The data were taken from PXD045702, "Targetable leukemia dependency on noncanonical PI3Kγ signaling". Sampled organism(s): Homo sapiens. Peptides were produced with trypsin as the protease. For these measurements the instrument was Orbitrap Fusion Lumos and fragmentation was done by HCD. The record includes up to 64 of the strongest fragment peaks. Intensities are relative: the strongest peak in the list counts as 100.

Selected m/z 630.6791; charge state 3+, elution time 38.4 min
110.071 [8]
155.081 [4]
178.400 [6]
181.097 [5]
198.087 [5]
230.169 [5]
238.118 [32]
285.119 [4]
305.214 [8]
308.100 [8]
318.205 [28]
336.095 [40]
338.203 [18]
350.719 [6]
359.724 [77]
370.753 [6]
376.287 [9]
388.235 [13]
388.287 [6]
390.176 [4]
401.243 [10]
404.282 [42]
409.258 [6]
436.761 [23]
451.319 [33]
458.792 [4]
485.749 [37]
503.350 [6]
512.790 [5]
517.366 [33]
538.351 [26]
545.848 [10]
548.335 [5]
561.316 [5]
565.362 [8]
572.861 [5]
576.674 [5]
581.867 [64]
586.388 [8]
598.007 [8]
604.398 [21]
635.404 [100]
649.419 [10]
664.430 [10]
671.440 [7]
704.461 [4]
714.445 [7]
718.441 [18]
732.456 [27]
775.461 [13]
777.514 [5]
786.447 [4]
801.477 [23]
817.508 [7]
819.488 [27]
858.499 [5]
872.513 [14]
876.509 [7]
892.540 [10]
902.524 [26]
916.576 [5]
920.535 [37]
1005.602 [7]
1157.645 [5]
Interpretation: (+304.21)-VLSQSTPGT(+79.97)PSK(+304.21) - 99%
Modified residues: a TMTpro tag on the N-terminus, phosphorylation on T9 and a TMTpro tag on K12
Formula: C67[13C]14H139N16[15N]4O28P
Mass error: -0.1 ppm
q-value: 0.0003
Protein's organism: Homo sapiens
Neutral mass: 1889.015 Da
Fragment assignments: 635.404 y(3); 359.724 y(4)-H3PO4^2; 404.282 b(1); 336.095 internal PGT(+79.97); 920.535 b(6); 485.749 y(6)^2; 451.319 y(1); 517.366 b(2); 318.205 y(3)^2; 732.456 b(4); 819.488 b(5); 538.351 y(2); 902.524 b(6)-H2O; 436.761 y(6)-H3PO4^2; 801.477 b(5)-H2O; 604.398 b(3); 718.441 y(4)-H3PO4; 872.513 y(6)-H3PO4; 775.461 y(5)-H3PO4; 388.235 y(5)-H3PO4^2; 892.540 a(6); 376.287 a(1); 305.214 cleaved tag; 586.388 b(3)-H2O; 714.445 b(4)-H2O; 1157.645 b(9)-H3PO4; 704.461 a(4); 155.081 internal PG